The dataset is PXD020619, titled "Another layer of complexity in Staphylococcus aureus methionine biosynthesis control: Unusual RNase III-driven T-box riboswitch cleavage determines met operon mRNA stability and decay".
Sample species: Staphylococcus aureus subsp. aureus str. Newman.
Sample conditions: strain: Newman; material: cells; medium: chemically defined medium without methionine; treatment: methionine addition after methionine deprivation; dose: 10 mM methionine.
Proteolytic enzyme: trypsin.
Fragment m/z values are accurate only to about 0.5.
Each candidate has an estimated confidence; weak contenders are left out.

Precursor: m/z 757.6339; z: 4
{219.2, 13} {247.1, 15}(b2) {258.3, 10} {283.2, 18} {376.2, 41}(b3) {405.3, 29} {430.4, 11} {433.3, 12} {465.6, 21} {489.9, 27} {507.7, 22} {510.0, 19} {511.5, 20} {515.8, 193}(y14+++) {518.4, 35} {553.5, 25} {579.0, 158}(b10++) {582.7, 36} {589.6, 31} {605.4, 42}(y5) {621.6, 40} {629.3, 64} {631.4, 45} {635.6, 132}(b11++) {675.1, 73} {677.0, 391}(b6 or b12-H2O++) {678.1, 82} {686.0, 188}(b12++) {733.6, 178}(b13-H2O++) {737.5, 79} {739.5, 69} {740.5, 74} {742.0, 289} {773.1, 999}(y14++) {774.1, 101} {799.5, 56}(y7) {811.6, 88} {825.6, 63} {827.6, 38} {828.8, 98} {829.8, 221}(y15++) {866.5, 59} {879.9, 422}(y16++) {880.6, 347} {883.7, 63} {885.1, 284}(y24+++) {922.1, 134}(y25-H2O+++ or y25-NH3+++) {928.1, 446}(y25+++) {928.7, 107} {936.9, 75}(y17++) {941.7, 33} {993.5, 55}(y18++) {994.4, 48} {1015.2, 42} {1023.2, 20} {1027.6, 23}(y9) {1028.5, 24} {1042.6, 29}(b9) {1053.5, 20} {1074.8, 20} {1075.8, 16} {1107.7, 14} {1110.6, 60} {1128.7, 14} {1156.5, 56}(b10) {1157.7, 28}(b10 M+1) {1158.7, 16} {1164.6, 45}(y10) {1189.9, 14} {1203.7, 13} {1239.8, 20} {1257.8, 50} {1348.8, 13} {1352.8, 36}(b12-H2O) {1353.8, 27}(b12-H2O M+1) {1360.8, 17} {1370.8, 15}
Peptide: M[Oxidation]VEGLMHDLNITIPVAIHLDHGSSFEK[Label:13C(6)15N(2)] [0.95]
Elemental formula: C127[13C]6H211N33[15N]2O41S2; Cleavages seen: 11 of 26; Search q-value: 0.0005; Taxon: Staphylococcus aureus; Residues whose order the peaks leave open: M1-V2, G4-L9, P14-I17, L19-D20, H21-G22, S23-K27